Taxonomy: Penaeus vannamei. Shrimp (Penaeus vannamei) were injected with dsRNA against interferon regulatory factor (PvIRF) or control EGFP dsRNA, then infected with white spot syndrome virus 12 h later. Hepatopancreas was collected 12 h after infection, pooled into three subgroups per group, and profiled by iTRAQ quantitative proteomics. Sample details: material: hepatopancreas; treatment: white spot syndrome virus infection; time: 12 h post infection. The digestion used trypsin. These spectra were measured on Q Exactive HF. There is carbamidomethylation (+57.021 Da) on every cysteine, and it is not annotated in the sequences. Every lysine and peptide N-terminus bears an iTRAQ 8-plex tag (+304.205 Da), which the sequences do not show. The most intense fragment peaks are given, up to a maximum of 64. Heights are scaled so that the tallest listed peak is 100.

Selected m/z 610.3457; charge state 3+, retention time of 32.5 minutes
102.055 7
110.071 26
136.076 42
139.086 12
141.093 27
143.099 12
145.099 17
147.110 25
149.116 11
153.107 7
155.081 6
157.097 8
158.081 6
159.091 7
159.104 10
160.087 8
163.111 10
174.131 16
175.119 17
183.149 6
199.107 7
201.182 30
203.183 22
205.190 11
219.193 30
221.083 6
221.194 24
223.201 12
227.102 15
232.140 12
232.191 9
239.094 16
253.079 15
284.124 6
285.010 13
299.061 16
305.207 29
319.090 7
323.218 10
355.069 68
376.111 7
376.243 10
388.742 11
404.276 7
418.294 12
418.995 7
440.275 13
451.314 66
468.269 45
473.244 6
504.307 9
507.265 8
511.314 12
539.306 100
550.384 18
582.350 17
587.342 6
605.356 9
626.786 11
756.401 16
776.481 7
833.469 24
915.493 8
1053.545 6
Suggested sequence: AQTIDYGPEVK (99%)
Chemical formula: C68[13C]14H133N19[15N]2O25
Precursor mass error: -2.1 ppm
Explained intensity: 20%
Bonds covered: 7 of 10
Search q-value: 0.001
Peak assignments:
451.314  y1
136.076  imm(Y)
833.469  b5
550.384  y2
388.742  y4(2+)
376.243  b1
605.356  b3
504.307  b2
776.481  y4
102.055  imm(E)
1053.545  b7
587.342  b3-18